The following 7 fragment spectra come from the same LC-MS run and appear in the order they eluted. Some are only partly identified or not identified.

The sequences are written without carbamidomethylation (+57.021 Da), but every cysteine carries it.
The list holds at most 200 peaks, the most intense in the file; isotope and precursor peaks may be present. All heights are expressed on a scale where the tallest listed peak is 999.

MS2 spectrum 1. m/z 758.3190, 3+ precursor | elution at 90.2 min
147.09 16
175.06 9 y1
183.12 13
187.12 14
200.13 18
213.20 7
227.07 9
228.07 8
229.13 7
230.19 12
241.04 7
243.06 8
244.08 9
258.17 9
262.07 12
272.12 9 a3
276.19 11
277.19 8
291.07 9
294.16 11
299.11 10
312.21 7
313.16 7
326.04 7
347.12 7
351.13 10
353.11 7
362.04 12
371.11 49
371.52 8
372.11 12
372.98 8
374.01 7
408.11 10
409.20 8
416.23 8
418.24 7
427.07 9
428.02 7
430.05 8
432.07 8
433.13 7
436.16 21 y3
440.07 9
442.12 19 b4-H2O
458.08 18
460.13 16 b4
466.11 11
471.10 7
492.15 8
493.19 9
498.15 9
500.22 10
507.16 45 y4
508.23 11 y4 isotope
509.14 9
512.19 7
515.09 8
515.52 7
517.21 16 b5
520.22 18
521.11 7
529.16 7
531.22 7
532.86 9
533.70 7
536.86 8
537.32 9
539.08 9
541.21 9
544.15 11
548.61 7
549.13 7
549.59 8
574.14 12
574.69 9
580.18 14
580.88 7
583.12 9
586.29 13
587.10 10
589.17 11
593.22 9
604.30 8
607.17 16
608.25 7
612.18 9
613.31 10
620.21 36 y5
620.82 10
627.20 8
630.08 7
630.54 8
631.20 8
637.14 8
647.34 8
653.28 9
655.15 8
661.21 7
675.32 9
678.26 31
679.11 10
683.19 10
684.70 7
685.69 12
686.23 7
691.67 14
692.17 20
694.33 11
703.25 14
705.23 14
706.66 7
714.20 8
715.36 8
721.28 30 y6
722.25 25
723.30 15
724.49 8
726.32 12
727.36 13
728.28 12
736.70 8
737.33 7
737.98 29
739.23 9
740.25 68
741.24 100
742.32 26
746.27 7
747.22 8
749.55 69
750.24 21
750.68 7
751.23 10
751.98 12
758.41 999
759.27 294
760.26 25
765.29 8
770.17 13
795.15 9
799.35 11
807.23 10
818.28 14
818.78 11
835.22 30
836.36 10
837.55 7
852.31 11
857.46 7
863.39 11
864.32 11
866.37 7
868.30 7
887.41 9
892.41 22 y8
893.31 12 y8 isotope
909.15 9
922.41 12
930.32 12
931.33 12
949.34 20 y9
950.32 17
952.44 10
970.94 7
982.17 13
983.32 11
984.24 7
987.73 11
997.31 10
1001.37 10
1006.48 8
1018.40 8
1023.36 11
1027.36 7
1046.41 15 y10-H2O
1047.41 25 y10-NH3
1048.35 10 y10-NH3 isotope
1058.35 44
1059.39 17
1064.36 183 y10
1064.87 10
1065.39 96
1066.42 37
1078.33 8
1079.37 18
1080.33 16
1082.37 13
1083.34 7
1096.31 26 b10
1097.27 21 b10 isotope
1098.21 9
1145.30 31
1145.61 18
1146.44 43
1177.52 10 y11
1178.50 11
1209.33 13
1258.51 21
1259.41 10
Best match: EGICGSCAM(ox)NIN(deam)GGNTLACTR
Conf.: more likely than not, 80%
Competing matches: EGICGSCAM(ox)NINGGN(deam)TLACTR [less likely, 5%]
Too few site-determining ions to place the modification firmly.

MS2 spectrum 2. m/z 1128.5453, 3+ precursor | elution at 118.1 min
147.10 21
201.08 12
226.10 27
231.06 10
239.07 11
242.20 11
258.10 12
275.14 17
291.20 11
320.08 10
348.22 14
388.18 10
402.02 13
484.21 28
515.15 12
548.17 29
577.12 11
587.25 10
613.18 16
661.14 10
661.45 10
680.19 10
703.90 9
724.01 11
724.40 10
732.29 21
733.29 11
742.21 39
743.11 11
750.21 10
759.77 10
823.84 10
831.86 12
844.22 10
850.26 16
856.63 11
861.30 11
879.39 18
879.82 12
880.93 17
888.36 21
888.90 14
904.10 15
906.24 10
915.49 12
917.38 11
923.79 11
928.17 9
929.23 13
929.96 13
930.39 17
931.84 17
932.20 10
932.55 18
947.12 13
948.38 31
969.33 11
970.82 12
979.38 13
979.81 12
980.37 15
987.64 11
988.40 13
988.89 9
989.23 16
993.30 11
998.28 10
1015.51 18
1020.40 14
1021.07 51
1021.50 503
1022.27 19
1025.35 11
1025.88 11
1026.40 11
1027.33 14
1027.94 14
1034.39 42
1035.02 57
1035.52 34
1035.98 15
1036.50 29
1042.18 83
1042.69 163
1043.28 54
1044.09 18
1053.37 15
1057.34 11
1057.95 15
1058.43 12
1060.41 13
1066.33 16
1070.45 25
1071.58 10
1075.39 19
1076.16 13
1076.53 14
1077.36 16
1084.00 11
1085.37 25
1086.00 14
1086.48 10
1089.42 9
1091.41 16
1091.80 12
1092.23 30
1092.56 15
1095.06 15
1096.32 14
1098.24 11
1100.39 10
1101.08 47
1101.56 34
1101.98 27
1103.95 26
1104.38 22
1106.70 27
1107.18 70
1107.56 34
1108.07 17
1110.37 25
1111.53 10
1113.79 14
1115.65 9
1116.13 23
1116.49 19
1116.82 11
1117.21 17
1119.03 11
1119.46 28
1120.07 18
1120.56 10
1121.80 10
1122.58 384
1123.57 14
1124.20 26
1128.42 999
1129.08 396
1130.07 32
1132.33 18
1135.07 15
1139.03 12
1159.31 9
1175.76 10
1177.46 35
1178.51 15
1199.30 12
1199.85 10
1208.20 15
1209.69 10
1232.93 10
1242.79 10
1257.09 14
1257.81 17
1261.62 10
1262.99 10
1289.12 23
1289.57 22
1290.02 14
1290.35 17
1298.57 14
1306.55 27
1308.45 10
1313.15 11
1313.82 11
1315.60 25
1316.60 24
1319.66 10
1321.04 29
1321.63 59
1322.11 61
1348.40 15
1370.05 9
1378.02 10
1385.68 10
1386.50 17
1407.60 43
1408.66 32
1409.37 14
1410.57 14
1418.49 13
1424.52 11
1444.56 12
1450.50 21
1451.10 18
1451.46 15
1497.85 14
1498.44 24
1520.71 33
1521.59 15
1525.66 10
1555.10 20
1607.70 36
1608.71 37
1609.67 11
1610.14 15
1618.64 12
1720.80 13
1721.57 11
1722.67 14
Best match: none found

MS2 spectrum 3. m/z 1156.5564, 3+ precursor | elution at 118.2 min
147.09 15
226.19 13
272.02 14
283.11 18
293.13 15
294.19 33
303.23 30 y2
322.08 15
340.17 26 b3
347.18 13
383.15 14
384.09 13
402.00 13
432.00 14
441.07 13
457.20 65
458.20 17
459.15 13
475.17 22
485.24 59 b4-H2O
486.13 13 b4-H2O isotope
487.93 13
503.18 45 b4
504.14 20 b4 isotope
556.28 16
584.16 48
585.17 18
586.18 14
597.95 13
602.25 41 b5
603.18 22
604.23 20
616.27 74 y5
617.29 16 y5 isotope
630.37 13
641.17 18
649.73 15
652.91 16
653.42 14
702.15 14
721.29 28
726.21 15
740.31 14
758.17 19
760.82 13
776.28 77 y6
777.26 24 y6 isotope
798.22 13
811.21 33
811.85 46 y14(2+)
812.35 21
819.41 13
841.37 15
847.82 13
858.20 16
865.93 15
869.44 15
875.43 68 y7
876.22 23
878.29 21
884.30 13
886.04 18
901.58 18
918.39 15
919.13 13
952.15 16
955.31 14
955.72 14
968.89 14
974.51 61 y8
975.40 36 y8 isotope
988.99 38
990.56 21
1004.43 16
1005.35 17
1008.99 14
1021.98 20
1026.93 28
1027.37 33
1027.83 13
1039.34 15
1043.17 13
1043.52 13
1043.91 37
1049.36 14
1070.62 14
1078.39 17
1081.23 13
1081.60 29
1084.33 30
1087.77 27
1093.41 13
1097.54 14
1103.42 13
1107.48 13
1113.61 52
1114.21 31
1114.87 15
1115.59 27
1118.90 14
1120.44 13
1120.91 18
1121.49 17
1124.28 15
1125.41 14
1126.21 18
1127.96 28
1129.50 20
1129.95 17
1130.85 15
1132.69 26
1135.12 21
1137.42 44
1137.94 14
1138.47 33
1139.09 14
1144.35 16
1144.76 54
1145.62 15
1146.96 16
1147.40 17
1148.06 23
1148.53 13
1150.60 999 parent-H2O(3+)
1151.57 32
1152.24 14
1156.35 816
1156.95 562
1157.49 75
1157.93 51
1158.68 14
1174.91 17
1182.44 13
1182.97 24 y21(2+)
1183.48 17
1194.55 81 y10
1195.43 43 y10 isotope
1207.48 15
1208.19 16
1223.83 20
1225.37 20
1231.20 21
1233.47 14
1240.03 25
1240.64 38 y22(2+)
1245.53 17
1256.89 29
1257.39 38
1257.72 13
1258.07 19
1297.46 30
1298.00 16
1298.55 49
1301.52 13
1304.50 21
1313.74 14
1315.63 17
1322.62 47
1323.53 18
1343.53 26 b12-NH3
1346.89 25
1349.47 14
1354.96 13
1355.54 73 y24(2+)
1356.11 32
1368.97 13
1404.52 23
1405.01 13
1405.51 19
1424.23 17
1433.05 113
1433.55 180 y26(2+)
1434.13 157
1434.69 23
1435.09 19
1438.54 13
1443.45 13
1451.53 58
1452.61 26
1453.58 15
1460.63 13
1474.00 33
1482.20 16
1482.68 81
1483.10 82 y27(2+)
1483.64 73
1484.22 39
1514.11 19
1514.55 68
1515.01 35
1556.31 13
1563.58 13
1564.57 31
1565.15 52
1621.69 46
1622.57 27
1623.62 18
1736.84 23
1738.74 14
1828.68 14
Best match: EPLYVGVDDDKEVATVDGLEQ(deam)GYVVCPSEKR
Conf.: less likely, 30%
Competing matches: EPLYVGVDDDKEVATVDGLEQGYVVCPSEKR selected as M+1 [less likely, 5%]
Deamidation and a 13C precursor both add about 1 Da.

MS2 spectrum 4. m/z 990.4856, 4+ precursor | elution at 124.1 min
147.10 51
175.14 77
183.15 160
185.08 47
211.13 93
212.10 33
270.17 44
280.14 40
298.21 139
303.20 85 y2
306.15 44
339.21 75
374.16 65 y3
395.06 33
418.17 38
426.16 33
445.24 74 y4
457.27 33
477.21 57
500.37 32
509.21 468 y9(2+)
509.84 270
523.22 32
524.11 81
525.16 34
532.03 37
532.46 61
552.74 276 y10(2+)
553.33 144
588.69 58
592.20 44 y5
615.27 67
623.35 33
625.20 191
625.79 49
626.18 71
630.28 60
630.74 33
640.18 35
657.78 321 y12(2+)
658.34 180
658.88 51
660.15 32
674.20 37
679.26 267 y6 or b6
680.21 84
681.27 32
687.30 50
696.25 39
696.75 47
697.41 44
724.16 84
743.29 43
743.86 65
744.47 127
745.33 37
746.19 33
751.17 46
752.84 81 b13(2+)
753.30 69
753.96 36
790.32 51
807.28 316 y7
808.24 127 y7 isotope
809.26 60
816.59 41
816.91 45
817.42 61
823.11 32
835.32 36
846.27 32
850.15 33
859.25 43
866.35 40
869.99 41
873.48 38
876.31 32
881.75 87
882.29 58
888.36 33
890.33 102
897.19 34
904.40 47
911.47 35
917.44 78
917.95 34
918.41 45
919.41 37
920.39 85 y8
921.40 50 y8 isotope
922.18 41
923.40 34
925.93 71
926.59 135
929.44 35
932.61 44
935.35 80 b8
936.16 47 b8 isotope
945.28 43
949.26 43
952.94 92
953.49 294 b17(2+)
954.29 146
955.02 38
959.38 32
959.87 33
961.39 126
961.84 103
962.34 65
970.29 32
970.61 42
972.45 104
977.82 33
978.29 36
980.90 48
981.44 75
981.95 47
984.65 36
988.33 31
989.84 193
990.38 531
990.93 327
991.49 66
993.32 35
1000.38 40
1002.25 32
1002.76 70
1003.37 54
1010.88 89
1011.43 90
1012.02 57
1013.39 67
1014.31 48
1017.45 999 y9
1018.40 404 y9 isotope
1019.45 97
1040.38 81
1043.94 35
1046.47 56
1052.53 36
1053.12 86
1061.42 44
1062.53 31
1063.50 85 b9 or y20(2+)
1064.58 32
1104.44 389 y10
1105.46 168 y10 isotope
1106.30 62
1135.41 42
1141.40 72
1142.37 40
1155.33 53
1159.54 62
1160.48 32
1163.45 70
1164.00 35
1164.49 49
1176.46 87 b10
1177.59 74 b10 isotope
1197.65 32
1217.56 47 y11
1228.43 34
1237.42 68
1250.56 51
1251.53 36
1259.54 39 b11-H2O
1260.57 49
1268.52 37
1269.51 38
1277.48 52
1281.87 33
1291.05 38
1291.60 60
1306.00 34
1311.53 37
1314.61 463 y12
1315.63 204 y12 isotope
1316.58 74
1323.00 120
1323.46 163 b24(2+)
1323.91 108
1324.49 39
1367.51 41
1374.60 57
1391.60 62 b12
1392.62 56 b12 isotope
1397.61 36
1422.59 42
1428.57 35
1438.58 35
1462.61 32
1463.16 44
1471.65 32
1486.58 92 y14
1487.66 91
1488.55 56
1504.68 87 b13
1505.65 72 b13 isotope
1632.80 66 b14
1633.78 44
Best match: QTIAHQQQQLTNLQMAAVTM(diox)GFGDPLSPLQSM(ox)AAQR
Conf.: more likely than not, 65%
Competing matches: QTIAHQQQQLTNLQM(diox)AAVTMGFGDPLSPLQSM(ox)AAQR [less likely, 20%]
Too few site-determining ions to place the modification firmly.

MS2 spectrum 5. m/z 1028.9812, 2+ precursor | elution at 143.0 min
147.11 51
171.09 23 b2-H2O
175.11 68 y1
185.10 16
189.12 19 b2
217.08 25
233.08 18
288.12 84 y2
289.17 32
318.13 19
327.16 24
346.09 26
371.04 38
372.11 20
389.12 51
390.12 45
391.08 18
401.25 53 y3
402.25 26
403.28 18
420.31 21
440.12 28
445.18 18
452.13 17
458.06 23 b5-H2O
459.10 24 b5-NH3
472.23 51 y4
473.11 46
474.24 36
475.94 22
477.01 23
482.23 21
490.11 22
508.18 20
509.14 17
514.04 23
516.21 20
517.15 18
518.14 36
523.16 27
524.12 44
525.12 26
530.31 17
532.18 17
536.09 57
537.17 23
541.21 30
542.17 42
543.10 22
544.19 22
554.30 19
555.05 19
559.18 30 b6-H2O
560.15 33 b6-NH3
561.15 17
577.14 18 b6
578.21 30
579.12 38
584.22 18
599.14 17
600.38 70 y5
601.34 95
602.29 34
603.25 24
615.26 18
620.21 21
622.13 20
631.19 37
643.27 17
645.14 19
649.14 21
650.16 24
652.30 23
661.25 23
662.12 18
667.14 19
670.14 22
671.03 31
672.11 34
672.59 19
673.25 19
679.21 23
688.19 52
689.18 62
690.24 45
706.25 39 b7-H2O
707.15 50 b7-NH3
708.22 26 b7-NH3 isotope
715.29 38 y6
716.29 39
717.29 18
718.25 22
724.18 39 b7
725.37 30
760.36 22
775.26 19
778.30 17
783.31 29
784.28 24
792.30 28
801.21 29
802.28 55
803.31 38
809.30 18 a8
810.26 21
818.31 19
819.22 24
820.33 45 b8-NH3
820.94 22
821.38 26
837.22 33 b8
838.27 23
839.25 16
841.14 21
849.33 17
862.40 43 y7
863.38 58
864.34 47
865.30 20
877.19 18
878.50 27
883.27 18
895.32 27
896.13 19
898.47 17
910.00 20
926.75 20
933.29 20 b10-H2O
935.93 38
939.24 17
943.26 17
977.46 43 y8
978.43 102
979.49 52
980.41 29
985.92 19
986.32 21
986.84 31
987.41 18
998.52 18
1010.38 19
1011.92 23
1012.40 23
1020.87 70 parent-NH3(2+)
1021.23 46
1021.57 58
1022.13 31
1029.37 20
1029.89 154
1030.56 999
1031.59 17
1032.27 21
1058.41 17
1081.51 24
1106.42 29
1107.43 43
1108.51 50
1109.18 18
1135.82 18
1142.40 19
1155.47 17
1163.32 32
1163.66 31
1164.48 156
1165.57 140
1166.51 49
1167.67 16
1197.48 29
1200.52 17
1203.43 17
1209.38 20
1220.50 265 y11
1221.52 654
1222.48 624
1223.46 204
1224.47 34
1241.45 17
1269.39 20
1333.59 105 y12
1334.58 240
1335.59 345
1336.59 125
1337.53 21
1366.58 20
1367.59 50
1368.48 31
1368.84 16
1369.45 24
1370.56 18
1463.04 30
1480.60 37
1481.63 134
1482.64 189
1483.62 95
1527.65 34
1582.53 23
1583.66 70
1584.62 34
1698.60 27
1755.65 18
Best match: STN(deam)GDTFLGGEDFDQALLR
Conf.: highly likely, 90%
Competing matches: none close
Elemental formula: C88H133N23O34

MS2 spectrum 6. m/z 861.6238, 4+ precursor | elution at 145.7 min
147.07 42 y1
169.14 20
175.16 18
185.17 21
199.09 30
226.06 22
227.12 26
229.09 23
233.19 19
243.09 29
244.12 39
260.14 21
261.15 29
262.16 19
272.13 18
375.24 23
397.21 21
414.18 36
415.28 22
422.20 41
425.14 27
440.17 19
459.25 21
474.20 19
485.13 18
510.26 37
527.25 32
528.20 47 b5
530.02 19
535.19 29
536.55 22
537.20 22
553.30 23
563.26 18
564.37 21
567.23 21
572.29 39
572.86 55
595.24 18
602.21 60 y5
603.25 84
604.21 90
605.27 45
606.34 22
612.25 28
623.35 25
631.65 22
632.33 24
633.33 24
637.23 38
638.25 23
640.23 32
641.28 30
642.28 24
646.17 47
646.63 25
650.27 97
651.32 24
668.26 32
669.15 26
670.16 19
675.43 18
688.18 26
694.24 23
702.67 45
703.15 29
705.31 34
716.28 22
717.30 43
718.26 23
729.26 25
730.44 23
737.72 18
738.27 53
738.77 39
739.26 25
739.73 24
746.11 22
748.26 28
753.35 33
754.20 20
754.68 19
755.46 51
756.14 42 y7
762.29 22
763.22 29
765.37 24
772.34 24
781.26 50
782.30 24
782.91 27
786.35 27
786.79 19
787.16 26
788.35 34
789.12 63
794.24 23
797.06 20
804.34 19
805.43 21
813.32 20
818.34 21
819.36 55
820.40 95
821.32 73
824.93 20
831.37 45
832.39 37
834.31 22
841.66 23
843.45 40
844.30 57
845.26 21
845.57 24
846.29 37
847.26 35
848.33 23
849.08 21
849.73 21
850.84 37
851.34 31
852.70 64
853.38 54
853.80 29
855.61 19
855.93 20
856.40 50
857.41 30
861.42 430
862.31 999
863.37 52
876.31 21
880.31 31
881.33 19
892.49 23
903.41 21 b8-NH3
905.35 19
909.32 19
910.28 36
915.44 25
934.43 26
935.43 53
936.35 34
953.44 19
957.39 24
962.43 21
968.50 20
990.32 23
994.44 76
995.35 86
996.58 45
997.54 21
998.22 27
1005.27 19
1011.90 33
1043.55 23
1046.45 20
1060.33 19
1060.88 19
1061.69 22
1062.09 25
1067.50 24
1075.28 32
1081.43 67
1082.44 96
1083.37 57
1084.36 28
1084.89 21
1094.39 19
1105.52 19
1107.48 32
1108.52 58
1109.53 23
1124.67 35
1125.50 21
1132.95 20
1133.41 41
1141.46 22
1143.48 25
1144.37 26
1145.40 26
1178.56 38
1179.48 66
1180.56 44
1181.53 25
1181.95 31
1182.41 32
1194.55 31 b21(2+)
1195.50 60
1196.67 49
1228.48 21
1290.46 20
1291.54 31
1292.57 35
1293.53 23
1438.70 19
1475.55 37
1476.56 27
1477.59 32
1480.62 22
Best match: AVPMEMFNYCSQLEDENNSAGLDAPGPPCTK selected as M+1
Conf.: less likely, 35%
Competing matches: none close

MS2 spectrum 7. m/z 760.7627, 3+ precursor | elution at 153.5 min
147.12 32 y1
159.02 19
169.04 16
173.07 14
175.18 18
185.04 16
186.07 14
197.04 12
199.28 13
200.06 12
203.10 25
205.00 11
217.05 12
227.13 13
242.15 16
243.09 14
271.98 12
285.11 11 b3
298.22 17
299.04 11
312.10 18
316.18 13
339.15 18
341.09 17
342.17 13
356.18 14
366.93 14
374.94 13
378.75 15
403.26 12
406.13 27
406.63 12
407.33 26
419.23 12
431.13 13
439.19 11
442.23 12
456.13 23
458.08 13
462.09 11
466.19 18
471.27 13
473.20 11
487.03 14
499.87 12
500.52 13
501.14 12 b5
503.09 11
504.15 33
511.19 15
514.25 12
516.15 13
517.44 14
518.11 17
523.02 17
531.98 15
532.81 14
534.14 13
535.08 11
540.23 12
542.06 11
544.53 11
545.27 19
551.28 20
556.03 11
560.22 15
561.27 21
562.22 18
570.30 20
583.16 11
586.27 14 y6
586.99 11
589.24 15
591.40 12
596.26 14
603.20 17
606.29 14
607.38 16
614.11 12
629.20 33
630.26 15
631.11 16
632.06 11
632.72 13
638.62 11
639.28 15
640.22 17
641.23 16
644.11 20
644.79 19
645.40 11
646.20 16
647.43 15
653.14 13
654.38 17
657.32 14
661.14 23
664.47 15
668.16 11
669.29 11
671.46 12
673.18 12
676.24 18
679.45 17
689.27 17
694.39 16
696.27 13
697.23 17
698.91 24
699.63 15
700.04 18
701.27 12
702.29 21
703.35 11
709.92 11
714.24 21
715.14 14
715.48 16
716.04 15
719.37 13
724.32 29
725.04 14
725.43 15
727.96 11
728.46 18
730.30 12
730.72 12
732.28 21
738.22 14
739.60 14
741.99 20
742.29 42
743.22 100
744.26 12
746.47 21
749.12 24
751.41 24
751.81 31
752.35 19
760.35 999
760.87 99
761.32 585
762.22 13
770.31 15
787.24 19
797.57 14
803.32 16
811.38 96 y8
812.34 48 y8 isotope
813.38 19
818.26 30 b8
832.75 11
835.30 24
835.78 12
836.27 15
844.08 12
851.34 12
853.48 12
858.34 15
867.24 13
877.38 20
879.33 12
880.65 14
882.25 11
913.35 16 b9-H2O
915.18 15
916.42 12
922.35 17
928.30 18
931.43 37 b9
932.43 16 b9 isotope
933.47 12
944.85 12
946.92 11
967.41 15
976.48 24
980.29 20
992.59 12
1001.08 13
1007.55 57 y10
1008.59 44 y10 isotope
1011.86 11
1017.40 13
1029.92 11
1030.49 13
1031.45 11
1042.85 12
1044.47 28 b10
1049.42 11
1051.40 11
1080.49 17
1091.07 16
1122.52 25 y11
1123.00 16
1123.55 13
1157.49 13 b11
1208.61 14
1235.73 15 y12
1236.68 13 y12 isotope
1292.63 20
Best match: GQVSEM(ox)AVLLIDPVPQIAALAK selected as M+1
Conf.: highly likely, 90%
Competing matches: none close
Elemental formula: C102H175N25O31S

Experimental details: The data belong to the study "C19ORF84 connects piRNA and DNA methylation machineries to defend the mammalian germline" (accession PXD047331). Source organism: Mus musculus. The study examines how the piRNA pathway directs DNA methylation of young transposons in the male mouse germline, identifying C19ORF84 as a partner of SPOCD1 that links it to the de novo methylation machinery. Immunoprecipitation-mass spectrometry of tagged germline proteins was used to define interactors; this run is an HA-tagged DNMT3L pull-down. HA immunoprecipitation, on-bead/in-solution tryptic digestion, StageTip cleanup; 50 cm EASY-Spray C18, 190 min gradient on Ultimate 3000 coupled to Orbitrap Fusion Lumos, HCD with ion trap MS2. Protease used: trypsin. Instrument: Orbitrap Fusion Lumos; fragmentation: HCD. Expect fragment mass errors of up to 0.5 m/z.